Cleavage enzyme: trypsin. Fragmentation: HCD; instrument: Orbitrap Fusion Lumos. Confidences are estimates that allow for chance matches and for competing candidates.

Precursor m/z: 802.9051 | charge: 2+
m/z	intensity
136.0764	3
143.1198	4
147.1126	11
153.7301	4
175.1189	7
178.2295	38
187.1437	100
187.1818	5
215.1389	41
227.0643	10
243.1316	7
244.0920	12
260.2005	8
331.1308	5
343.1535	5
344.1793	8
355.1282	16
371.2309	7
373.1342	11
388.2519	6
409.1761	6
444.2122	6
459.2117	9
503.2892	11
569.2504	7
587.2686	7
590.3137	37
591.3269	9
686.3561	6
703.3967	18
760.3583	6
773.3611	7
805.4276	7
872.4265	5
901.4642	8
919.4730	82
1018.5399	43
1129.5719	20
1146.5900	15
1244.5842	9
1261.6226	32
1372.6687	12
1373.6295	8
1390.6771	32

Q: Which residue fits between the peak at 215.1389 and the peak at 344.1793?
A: The gap amounts to 129.0404; the matching residue is glutamate (E) at residue mass 129.0426.

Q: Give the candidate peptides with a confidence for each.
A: TLEDQVDTLSDQIK
Reliability: near certain

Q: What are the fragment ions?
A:
mz,ion
147.1126,y1
260.2005,y2
388.2519,y3
503.2892,y4
590.3137,y5
703.3967,y6
919.4730,y8
1018.5399,y9
1146.5900,y10
1261.6226,y11
1390.6771,y12
215.1389,b2
344.1793,b3
459.2117,b4
587.2686,b5
371.2309,y3-17
901.4642,y8-18
1129.5719,y10-17
1244.5842,y11-17
1372.6687,y12-18
1373.6295,y12-17
569.2504,b5-18
187.1437,a2
243.1316,internal LE
244.0920,internal DQ
373.1342,internal EDQ

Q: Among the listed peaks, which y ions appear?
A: y1, y2, y3, y4, y5, y6, y8, y9, y10, y11 and y12.

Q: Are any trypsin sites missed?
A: No site was missed.

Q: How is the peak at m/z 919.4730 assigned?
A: The peak at m/z 919.4730 comes from y8, that is, the last 8 residues (DTLSDQIK), charge 1+.

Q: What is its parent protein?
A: ATP synthase subunit b', chloroplastic (atpG, M9PQX2), residues 135 to 148.